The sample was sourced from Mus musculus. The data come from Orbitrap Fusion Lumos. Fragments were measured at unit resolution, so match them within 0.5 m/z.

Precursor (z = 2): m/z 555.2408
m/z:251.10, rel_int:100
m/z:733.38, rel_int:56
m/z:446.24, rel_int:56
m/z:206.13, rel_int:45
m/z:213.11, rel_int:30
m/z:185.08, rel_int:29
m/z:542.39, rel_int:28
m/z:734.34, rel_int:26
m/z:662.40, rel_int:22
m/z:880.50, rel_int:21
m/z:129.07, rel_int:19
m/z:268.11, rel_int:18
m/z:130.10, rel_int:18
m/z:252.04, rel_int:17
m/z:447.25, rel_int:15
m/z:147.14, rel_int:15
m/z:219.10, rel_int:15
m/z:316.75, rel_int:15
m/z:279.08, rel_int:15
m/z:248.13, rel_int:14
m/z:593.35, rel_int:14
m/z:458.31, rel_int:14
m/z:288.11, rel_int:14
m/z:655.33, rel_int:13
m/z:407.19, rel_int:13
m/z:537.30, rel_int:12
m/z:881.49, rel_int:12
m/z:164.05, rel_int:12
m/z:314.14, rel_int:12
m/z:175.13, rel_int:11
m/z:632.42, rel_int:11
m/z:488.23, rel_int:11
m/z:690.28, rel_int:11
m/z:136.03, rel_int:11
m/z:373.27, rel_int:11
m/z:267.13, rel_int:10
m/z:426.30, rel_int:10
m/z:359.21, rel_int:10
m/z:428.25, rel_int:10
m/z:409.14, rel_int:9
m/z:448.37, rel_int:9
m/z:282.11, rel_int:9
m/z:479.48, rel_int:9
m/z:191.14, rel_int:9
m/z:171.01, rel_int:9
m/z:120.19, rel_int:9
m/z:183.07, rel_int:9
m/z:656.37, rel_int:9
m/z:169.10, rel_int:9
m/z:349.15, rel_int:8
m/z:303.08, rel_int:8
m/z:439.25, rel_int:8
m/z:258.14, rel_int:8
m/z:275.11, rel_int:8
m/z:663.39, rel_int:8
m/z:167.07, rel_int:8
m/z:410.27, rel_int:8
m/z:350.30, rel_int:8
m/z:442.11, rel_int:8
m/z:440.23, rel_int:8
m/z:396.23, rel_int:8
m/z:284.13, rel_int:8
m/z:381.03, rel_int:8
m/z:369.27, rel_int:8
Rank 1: MFAS[Phospho]FPTTK - firm
Calculated monoisotopic mass: 1108.4664 Da; Mass error: +0.6 ppm; Matched intensity: 42%; Bond coverage: 6 of 8; Source protein: Hemoglobin subunit alpha (Hba, P01942); Residues: 33-41; Residues whose order the peaks leave open: M1-F2, A3-S4
Ion assignments:
Imm-F	120.19
y1-H2O	129.07
y1	147.14
y2	248.13
a2	251.10
b2	279.08
y3	349.15
y4-H2O	428.25
y4	446.24
y4 iso1	447.25
y5	593.35
y6-H3PO4	662.40
y6-H3PO4 iso1	663.39
y7-H3PO4	733.38
y7-H3PO4 iso1	734.34
y8-H3PO4	880.50
y8-H3PO4 iso1	881.49